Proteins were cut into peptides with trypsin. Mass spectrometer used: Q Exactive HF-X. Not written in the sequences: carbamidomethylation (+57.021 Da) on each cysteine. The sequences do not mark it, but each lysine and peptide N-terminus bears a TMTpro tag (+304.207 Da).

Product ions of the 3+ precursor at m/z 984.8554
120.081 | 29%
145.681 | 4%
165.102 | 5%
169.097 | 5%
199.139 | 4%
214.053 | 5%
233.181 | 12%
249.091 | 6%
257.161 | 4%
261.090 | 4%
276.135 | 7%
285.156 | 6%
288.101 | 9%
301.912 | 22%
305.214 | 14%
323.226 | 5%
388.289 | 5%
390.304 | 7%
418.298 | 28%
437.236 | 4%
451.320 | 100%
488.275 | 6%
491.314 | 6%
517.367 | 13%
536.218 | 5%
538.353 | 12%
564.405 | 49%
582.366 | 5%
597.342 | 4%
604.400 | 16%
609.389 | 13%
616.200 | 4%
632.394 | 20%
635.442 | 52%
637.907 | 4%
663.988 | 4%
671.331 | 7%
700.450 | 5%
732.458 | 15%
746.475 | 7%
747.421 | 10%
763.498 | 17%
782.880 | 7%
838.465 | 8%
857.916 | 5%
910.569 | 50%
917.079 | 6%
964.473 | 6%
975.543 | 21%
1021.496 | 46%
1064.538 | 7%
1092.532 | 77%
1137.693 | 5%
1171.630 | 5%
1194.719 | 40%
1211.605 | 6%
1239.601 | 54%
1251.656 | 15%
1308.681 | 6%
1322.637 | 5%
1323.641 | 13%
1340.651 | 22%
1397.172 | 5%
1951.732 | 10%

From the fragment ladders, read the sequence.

The 3+ precursor at m/z 984.8554 corresponds to a neutral mass of 2951.544 Da.

y ions: C-terminus first, starting mass water plus a proton (19.018):
y1 451.320: +432.302 = K(+304.21)
y2 564.405: +113.085 = L/I
y3 635.442: +71.037 = A
y4 763.498: +128.056 = Q
y5 910.569: +147.071 = F
y 1137.693: +227.124 = perhaps A + R, or L/I + N, or Q + V (order unknown)
y 1194.719: +57.026 = G
Remainder from the last y ion to MH+: 1757.83 = a gap (residues unknown)

b ions, from the N-terminus, starting at a proton (1.007):
b1 418.298: +417.291 = L/I with the terminal +304.21
b2 517.367: +99.069 = V
b3 632.394: +115.027 = D
b4 747.421: +115.027 = D
b6 964.473: +217.052 = perhaps C(+57.02) + G (order unknown)
b7 1021.496: +57.023 = G
b8 1092.532: +71.036 = A
b9 1239.601: +147.069 = F
b10 1340.651: +101.050 = T

Given the precursor mass, the b ion at 1340.651 and the y ion at 1194.719 break bonds that are 418.19 apart: a gap (residues unknown)

Putting the steps together: LVDD[217.052]GAFT[418.19]G[227.124]FQALK. This is not a full sequence. L stands for leucine or isoleucine, which have the same mass.

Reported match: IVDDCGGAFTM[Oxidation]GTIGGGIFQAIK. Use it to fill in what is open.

- C[Carbamidomethyl]G: calculated 217.052, observed 217.052
- M[Oxidation]GTI: calculated 418.189, observed 418.19
- GGI: calculated 227.127, observed 227.124
Calculated mass 2951.538 Da; observed 2951.544 Da.

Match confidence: confident
Marked peaks:
120.081  immonium F
249.091  int(TM[Oxidation])
276.135  int(FQ)
285.156  int(IGGG)
305.214  tag ion
390.304  a1
418.298  b1
451.320  y1
517.367  b2
564.405  y2
604.400  a3
632.394  b3
635.442  y3
746.475  y4-NH3
747.421  b4
763.498  y4
910.569  y5
964.473  b6
1021.496  b7
1064.538  a8
1092.532  b8
1137.693  y8
1194.719  y9
1211.605  a9
1239.601  b9
1322.637  b10-H2O
1340.651  b10